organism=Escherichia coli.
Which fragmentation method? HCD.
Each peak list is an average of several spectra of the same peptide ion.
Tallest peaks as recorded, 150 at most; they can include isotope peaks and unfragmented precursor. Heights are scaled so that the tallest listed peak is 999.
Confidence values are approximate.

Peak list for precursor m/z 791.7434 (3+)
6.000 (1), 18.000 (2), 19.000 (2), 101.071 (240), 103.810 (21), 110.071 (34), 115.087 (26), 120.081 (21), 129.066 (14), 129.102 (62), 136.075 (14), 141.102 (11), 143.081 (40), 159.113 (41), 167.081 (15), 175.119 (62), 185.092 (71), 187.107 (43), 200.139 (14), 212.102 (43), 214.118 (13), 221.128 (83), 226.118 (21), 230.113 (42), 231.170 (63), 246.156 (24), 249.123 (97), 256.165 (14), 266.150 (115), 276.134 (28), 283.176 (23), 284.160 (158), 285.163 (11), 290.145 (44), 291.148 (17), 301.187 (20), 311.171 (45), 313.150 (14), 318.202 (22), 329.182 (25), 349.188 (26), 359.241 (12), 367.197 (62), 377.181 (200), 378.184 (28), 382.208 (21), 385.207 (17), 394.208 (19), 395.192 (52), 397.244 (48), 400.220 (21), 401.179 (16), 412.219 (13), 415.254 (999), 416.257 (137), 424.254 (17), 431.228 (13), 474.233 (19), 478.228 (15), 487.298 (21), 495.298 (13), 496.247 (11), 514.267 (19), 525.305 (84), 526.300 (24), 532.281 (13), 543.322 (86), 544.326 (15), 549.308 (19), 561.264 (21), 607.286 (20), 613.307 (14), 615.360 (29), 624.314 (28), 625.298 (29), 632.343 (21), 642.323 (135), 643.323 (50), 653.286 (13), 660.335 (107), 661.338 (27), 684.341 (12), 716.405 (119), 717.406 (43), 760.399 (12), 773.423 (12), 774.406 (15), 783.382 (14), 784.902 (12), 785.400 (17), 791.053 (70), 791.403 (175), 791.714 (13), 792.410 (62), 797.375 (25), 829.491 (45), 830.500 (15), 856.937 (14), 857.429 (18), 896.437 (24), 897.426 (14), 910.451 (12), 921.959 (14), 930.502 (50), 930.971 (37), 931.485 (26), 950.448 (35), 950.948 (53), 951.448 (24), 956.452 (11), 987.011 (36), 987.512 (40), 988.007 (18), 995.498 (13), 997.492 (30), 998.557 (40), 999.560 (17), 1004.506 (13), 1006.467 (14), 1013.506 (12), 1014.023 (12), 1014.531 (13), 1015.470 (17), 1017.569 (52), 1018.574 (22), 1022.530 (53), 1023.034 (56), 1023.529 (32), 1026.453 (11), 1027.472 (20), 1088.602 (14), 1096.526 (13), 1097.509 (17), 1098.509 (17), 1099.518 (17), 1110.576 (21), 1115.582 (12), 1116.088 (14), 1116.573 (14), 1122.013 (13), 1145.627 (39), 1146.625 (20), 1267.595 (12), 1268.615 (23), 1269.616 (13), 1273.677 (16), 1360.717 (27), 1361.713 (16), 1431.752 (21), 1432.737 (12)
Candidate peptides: {"AASVALF(+0.98)SGHASQGASTITQQLAR": "99%"}
Mods: deamidation on F7 | Calculated mass: 2372.2084 Da | Matched intensity: 22% | Cleavages seen: 19 of 23 | Source protein: Penicillin-binding protein 1A (mrcA, P02918) | Species: Escherichia coli
Explained peaks:
* 101.071 = immonium Q
* 716.405 = y6
* 175.119 = y1
* 1017.569 = y9
* 311.171 = b4-H2O
* 829.491 = y7
* 212.102 = b3-H2O
* 717.406 = y6 isotope
* 230.113 = b3
* 143.081 = b2
* 1145.627 = y11
* 930.971 = y18^2+
* 110.071 = immonium H
* 615.360 = y5
* 1360.717 = y13
* 115.087 = a2
* 931.485 = y18^2+ isotope
* 329.182 = b4
* 246.156 = y2
* 1018.574 = y9 isotope
* 382.208 = b5-H2O
* 120.081 = immonium F
* 487.298 = y4
* 1431.752 = y14
* 400.220 = b5
* 1146.625 = y11 isotope
* 301.187 = a4
* 857.429 = y17^2+ isotope
* 1273.677 = y12
* 1361.713 = y13 isotope
* 830.500 = y7 isotope
* 1088.602 = y10
* 921.959 = y18-H2O^2+
* 856.937 = y17^2+
* 1014.531 = y20-H2O^2+ isotope
* 995.498 = b11-H2O
* 1014.023 = y20-H2O^2+
* 1267.595 = b14-H2O
* 1432.737 = y14 isotope
* 1013.506 = b11
* 359.241 = y3